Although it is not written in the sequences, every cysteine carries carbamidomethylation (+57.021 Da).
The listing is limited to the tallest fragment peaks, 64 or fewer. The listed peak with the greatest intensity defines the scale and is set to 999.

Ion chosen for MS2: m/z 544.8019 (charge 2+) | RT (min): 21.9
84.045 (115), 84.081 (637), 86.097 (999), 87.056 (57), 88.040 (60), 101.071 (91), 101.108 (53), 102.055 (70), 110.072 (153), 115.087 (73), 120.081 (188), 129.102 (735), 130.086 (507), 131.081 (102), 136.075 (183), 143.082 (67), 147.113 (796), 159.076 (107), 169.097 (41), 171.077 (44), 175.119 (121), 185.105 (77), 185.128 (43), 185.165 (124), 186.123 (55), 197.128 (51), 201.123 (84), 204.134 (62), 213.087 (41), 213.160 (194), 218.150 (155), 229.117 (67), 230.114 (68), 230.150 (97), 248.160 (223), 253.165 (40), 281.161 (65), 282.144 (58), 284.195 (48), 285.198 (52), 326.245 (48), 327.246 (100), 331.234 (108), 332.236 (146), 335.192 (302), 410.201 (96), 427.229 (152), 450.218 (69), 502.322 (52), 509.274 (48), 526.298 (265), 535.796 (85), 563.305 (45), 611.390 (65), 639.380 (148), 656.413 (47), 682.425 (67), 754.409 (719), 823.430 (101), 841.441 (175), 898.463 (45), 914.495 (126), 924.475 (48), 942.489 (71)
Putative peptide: [Formyl]-RLEVLDSTK (confidence 85%)
Chemical formula: C46H81N13O17
Monoisotopic mass: 1087.5873 Da
Precursor error: +1.8 ppm
Share of listed intensity explained: 75%
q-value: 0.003
Precursor neutral mass: 1087.589 Da
Residues the ladder does not order: L2-E3
Identified fragments:
86.097  immonium L/I
147.113  y1
129.102  y1-H2O
754.409  b6
84.081  immonium K-NH3
130.086  y1-NH3
335.192  y3
526.298  b4
248.160  y2
213.160  int VL
841.441  b7
427.229  b3
639.380  b5
914.495  a8
185.165  int VL-CO
84.045  immonium E-H2O
823.430  b7-H2O
230.150  y2-H2O
410.201  b3-NH3
535.796  precursor-H2O^2
201.123  int EV-CO
185.105  b1
942.489  b8
102.055  immonium E
450.218  y4
229.117  int EV
611.390  a5
281.161  b2-NH3
88.040  immonium D
101.108  immonium K
924.475  b8-H2O
509.274  b4-NH3
563.305  y5

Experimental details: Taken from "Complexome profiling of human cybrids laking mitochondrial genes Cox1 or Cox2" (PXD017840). Sample organism: Homo sapiens. Experimental condition: run type: fraction series; strain: 143B osteosarcoma-derived cybrid; genotype: lacking mitochondrial MT-CO2 (Cox2); extract: blue-native gel slice, in-gel tryptic digest; fraction: 31. Digestion of the proteins employed trypsin. Mass spectrometer Q Exactive, fragmentation HCD.